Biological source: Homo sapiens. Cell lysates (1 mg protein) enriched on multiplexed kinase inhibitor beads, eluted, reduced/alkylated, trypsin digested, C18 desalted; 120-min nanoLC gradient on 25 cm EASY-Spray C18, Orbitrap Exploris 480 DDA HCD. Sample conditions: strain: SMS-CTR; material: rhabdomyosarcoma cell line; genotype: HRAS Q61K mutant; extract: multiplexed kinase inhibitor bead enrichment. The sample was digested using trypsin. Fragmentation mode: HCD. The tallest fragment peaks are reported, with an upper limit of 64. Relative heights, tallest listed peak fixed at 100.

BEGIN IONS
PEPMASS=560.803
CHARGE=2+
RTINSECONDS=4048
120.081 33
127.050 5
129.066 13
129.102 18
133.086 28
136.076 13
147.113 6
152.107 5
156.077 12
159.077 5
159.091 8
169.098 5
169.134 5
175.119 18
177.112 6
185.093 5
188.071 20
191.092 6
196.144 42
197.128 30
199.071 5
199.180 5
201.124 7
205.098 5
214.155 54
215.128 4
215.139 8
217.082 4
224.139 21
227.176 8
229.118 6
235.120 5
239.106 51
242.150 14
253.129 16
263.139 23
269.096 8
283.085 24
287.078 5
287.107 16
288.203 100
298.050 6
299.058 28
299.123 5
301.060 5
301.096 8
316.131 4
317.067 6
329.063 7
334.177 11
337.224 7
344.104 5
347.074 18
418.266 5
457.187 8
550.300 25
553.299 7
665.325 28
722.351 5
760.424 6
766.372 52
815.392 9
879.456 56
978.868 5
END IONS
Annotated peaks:
175.12 y1 +R
288.20 y2 +I
550.30 y4 +FD
665.33 y5 +D
766.37 y6 +T
879.46 y7 +L
242.15 b2 +QI
224.14 b2-H2O
337.22 b3-H2O
553.30 b5-H2O
815.39 b7-H2O
214.16 a2
197.13 int. LT-H2O
199.07 int. TD-H2O
199.18 int. IL-CO
201.12 int. DI-CO
215.14 int. LT
217.08 int. TD
227.18 int. IL
229.12 int. DI
120.08 imm F
Peptide call: QILTDFDIR (prob. 99%)
PTMs: none
Elemental formula: C50H81N13O16
Calculated monoisotopic mass: 1119.5924 Da
Share of listed intensity explained: 50%
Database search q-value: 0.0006
From protein: Casein kinase II subunit alpha' (CSNK2A2, P19784)
Protein positions: 127-135
Protein's organism: Homo sapiens
Precursor neutral mass: 1119.591 Da
Order not shown by the fragments: Q1-I2, F6-D7